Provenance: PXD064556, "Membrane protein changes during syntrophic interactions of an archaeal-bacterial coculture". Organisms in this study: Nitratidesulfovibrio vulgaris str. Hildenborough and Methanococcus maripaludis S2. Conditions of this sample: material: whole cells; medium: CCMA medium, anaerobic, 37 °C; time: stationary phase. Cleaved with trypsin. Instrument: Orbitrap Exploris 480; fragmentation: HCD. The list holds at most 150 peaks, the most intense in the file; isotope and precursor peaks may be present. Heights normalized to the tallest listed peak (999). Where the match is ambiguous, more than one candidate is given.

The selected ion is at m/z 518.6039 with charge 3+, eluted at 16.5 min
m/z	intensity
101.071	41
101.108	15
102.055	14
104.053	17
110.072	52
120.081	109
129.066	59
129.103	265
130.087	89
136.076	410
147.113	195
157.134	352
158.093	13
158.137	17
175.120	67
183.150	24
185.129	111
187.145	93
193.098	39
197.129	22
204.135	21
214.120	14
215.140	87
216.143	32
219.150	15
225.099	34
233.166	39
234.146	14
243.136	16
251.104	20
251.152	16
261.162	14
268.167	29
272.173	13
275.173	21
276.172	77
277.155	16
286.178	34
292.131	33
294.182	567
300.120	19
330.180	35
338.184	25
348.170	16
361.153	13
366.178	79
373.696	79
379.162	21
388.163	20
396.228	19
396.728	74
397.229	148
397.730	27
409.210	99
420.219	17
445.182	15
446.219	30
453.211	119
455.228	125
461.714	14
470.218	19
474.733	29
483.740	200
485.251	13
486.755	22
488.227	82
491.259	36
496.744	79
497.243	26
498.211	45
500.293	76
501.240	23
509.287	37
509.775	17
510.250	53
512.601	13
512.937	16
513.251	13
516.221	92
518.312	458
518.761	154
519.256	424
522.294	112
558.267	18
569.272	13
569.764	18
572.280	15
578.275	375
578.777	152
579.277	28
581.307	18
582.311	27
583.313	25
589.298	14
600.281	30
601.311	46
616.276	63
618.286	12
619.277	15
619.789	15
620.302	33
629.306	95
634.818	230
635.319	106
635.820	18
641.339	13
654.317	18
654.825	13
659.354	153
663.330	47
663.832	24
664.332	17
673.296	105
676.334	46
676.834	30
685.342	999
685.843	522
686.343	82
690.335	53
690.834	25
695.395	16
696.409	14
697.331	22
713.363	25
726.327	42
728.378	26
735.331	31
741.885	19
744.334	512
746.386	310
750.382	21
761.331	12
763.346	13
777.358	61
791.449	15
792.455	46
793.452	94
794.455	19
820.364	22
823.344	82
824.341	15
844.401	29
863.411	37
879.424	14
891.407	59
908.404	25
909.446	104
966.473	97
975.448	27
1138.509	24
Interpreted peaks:
175.120	y1
420.219	y4
491.259	y5
620.302	y6
735.331	y7
446.219	y8++
496.744	y9++
578.275	y10++
634.818	y11++
685.342	y12++
741.885	y13++
185.129	b2
286.178	b3
158.093	y1-NH3
975.448	y9-NH3
488.227	y9-NH3++
1138.509	y10-NH3
569.272	y10-H2O++
569.764	y10-NH3++
676.334	y12-H2O++
268.167	b3-H2O
157.134	a2
512.601	precursor-H2O+++
102.055	immonium E
136.076	immonium Y
158.137	a2 13C
497.243	y9++ 13C
512.937	precursor-H2O+++ 13C
578.777	y10++ 13C
579.277	y10++ 13C2
635.319	y11++ 13C
635.820	y11++ 13C2
676.834	y12-H2O++ 13C
685.843	y12++ 13C
686.343	y12++ 13C2
Candidate peptides:
#1 AITLYTRDEASGTR - 99%
Molecular formula: C65H108N20O24 | Calculated mass: 1552.7845 Da | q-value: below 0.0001 | Source protein: Phosphate-binding protein (DVU_2667, Q728D6) | Residues: 166-179 | Taxon: Nitratidesulfovibrio vulgaris | Precursor neutral mass: 1552.790 Da | Residues the ladder does not order: S11-T13
Probable co-eluting peptide: AGYSHIDFK [z=2] - b2 129.066, y1 147.113, b3 292.131, y2 294.182, b4 379.162, y3 409.210, b5 516.221, y4 522.294, b6 629.306, y5 659.354, b7 744.334, y6 746.386, b8 891.407, y7 909.446, y8 966.473